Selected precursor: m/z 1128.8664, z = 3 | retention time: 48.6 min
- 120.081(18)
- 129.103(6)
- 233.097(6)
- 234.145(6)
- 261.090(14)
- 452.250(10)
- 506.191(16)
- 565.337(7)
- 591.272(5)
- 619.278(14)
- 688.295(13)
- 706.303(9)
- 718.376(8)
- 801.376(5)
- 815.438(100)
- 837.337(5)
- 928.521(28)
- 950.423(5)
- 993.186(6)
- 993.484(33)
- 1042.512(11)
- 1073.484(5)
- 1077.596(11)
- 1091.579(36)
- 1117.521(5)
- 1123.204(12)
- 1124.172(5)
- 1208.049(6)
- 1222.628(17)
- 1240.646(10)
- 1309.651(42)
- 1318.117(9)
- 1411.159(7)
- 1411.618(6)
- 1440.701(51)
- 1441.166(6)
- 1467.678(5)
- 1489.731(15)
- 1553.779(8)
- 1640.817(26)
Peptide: EMFPFVDKDELYFSSDGHYGLGGLDIFASK
ID confidence: 60%
Neutral mass: 3383.577 Da
Annotated peaks: 120.081 (imm. F); 129.103 (y1-H2O); 233.097 (a2); 234.145 (y2); 261.090 (b2); 452.250 (y4); 565.337 (y5); 1077.596 (y11); 1123.204 (prec-NH3+++); 1240.646 (y12); 1440.701 (y26++)

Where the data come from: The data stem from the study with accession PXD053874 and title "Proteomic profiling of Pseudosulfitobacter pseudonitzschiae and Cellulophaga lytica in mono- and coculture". The study covers Cellulophaga lytica and Pseudosulfitobacter pseudonitzschiae. Experimental condition: material: cells from agar colonies; medium: RMAR agar (1.2% agar). Proteins were proteolysed with trypsin. Precursors were fragmented using HCD; instrument: Orbitrap Exploris 480.